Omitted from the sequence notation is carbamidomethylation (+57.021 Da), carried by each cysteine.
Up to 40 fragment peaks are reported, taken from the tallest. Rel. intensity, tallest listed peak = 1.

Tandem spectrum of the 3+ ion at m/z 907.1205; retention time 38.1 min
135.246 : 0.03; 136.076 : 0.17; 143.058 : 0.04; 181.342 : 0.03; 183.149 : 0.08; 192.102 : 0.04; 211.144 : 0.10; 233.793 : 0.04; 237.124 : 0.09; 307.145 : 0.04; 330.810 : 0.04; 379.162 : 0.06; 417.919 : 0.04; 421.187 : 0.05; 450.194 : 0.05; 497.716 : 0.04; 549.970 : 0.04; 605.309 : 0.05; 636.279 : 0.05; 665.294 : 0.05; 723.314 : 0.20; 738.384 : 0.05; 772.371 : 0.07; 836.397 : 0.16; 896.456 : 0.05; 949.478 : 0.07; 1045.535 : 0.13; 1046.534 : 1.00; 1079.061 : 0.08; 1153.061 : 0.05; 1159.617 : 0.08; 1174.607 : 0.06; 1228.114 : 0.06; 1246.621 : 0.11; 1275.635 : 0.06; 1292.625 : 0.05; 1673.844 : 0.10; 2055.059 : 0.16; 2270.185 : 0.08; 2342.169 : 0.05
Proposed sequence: YTNANTPDRLQQASLPLLSNTNCK - 0.99
PTMs: only the fixed ones
Calculated mass: 2718.3395 Da
Intensity explained: 71%
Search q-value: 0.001
Order not fixed by the main ion series: Y1-T2, N5-T6, P7-S14, N20-T21, C23-K24
Labelled peaks: y2 307.145 | y3 421.187 | y5 636.279 | y6 723.314 | y7 836.397 | y8 949.478 | y9 1046.534 | y10 1159.617 | y18 2055.059 | y20 2270.185 | y22^2 1228.114 | b3 379.162 | b4 450.194 | b6 665.294 | b15 1673.844 | b14-NH3^2 772.371 | a2 237.124 | LP-CO internal 183.149 | LP internal 211.144 | imm(Y) 136.076

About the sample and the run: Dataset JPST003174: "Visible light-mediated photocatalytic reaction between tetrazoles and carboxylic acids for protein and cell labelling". The sample was digested using trypsin. Precursors were fragmented using HCD.